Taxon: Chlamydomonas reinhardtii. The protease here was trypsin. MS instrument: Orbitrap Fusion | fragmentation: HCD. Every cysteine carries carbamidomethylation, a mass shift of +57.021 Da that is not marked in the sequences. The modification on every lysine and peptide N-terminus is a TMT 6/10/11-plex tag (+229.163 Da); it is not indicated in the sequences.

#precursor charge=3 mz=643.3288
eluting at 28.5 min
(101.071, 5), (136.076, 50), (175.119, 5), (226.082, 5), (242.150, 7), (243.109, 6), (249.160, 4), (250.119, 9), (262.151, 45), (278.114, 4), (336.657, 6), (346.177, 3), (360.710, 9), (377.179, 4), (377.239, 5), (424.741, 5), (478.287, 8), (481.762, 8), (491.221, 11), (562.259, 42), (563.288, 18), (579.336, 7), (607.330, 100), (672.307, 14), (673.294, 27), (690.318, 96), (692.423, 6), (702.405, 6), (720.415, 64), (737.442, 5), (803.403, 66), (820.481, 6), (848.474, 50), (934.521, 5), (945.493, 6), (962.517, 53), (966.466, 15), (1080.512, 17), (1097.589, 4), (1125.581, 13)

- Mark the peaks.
  y1 +R (175.12) | y2 +S (262.15) | y3 +D (377.18) | y4 +N (491.22) | y5 +A (562.26) | y6 +Q (690.32) | y7 +I (803.40) | y8 +Y (966.47) | y9 +N (1080.51) | b1 +F (377.24) | b2 +T (478.29) | b3 +E (607.33) | b4 +L (720.42) | b5 +Q (848.47) | b6 +N (962.52) | b7 +Y (1125.58) | y6-H2O (672.31) | y6-NH3 (673.29) | y6-H2O^2 (336.66) | b4-H2O (702.41) | b6-NH3 (945.49) | a3 (579.34) | a4 (692.42) | a5 (820.48) | a6 (934.52) | a7 (1097.59) | int LQ (242.15) | int QN (243.11) | int NY-CO (250.12) | int NY (278.11) | imm Q (101.07) | imm Y (136.08)

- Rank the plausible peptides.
  FTELQNYIQANDSR
Est. probability: 99%

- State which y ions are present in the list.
  y1, y2, y3, y4, y5, y6, y7, y8 and y9.

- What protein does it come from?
  Uncharacterized protein (CHLRE_08g362650v5, A0A2K3DGM1), residues 889 to 902 (shared; other genes: 1).

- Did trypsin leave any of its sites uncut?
  Count: 0.